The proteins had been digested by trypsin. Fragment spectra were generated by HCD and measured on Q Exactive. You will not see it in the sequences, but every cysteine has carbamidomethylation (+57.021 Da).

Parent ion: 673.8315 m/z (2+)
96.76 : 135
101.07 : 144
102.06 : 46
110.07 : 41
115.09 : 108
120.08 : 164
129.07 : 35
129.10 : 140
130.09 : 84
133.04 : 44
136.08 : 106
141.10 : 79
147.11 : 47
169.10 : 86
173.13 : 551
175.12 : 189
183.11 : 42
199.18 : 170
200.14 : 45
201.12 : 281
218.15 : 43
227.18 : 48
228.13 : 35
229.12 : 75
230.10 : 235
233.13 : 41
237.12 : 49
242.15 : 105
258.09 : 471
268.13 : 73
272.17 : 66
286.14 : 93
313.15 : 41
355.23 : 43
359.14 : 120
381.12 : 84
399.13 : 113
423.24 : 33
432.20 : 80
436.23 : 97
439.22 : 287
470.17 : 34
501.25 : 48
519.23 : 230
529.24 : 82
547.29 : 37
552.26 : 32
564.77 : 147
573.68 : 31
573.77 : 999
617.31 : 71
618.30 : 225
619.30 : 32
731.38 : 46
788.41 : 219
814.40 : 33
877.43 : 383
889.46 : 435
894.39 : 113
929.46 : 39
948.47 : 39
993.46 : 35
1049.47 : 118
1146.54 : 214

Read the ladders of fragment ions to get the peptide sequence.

The precursor is at m/z 673.8315, its charge is 2+, and its neutral mass is 1345.648 Da.

Here is the y series, read from the C-terminus and starting from water plus a proton (19.018):
y1 175.12: +156.10 = R
y2 272.17: +97.05 = P
y3 432.20: +160.03 = C(+57.02)
y4 519.23: +87.03 = S
y5 618.30: +99.07 = V
y6 731.38: +113.08 = L/I
y7 788.41: +57.03 = G
y8 889.46: +101.05 = T
y9 1049.47: +160.01 = C(+57.02)
y10 1146.54: +97.07 = P
From the last y ion to the whole peptide (MH+): 200.12 = a gap (could be L/I + S, or T + V, in either order)

From these steps alone: <200.12>PCTGLVSCPR. L is written for L/I.

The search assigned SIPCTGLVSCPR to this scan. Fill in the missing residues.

SI accounts for the 200.12 gap (calc. 200.116).
Calculated mass 1345.648 Da; observed 1345.648 Da.

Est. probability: 0.99
Assignments: y(10)++ (573.77), a(2) (173.13), PC internal (258.09), y(8) (889.46), b(2) (201.12), PC-CO internal (230.10), y(4) (519.23), y(5) (618.30), y(7) (788.41), y(10) (1146.54), y(1) (175.12), y(10)-H2O++ (564.77), PCT internal (359.14), y(9) (1049.47), y(8)-H2O++ (436.23), PCTGL internal (529.24), y(3) (432.20), y(2) (272.17), y(6) (731.38), Imm-C(cam) (133.04), b(2)-H2O (183.11)